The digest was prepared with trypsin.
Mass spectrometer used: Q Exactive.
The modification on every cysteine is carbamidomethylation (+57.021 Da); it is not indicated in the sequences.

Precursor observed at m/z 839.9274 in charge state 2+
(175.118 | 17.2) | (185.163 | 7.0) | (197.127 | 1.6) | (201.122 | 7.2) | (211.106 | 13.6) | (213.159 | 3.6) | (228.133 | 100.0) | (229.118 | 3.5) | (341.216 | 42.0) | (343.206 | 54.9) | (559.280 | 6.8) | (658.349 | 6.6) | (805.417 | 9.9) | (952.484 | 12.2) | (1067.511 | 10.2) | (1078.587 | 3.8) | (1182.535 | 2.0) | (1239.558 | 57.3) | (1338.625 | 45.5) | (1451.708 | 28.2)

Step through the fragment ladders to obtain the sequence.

A precursor at m/z 839.9274 with charge 2+ means a neutral mass of 1677.840 Da.

The y ions, taken from the C-terminus, build up from water plus a proton (19.018):
y1 175.118: +156.100 = R
y3 343.206: +168.088 = a gap that fits A + P (order open)
y5 559.280: +216.074 = a gap that fits D + T, or E + S (order open)
y6 658.349: +99.069 = V
y7 805.417: +147.068 = F
y8 952.484: +147.067 = F
y9 1067.511: +115.027 = D
y10 1182.535: +115.024 = D
y11 1239.558: +57.023 = G
y12 1338.625: +99.067 = V
y13 1451.708: +113.083 = L/I
Last y ion to whole peptide (MH+): 227.14 = a gap that fits A + R, or L/I + N, or Q + V (order open)

b ladder, read from the N-terminal end, beginning with a proton (1.007):
b2 228.133: +227.126 = a gap that fits A + R, or L/I + N, or Q + V (order open)
b3 341.216: +113.083 = L/I

What the steps support is {227.126}LVGDDFFV{216.074}{168.088}R; they leave the rest open. Each L may be isoleucine.

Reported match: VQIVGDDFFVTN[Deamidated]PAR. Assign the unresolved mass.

The gap of 227.126 is VQ, calculated 227.127.
The gap of 216.074 is TN[Deamidated], calculated 216.075.
The gap of 168.088 is PA, calculated 168.090.
Its calculated mass is 1677.836 Da, and the precursor gives 1677.840.

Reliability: 98%
Matched peaks:
ion	m/z
y1	175.118
y3	343.206
y5	559.280
y6	658.349
y7	805.417
y8	952.484
y9	1067.511
y10	1182.535
y11	1239.558
y12	1338.625
y13	1451.708
b2	228.133
b3	341.216
b2-NH3	211.106
internal IV-CO	185.163
internal VT	201.122
internal IV	213.159